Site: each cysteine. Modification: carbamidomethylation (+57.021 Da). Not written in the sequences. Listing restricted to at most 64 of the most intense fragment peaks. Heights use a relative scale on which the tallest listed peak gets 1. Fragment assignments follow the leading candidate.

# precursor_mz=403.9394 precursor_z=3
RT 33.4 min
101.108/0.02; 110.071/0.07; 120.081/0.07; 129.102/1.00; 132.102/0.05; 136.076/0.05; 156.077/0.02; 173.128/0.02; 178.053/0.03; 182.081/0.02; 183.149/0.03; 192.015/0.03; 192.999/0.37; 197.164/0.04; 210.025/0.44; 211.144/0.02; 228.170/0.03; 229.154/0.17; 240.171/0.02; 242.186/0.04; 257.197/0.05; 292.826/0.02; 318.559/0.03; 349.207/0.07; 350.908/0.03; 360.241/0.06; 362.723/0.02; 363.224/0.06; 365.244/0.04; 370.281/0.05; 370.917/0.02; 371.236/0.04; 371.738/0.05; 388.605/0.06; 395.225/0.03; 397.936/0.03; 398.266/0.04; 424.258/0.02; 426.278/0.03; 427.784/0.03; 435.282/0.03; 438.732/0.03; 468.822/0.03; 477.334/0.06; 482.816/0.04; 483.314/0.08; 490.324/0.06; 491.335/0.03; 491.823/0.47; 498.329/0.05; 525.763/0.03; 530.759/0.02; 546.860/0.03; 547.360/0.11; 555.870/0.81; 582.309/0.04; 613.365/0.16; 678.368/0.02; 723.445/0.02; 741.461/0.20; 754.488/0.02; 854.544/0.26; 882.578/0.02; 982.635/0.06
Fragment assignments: 132.10 y1 +L; 229.15 y2 +P; 613.37 y5 +DRL; 741.46 y6 +K; 371.24 y6 2+; 854.54 y7 +I; 982.64 y8 +K; 491.82 y8 2+; 555.87 y9 2+ +K; 370.92 y9 3+; 228.17 b2 +VK; 491.34 b8 2+; 723.45 y6-H2O; 362.72 y6-NH3 2+; 483.31 y8-NH3 2+; 546.86 y9-H2O 2+; 547.36 y9-NH3 2+; 211.14 b2-NH3; 426.28 b7-NH3 2+; 482.82 b8-NH3 2+; 397.94 prec-H2O 3+; 398.27 prec-NH3 3+; 242.19 internal KI; 257.20 internal KK; 370.28 internal KKI; 101.11 imm(K)
Rank 1: VKKIKDRLPL
Estimated probability: 99%
Explained intensity: 48%
Bond coverage: 7 of 9
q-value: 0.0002
Source protein: Septin-7 (SEPTIN7, Q16181)
Protein's organism: Homo sapiens
Order not shown by the fragments: D6-L8

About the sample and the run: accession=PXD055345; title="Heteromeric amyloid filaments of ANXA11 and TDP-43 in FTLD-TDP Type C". Material from Homo sapiens was analysed. Conditions of this sample: material: prefrontal cortex, sarkosyl-insoluble filament extract; clinical group: FTLD-TDP type C; extract: sarkosyl-insoluble, chymotrypsin digest; fraction: 4. Proteolysis was carried out with chymotrypsin. Mass spectrometer: Q Exactive Plus. Fragmentation method: HCD.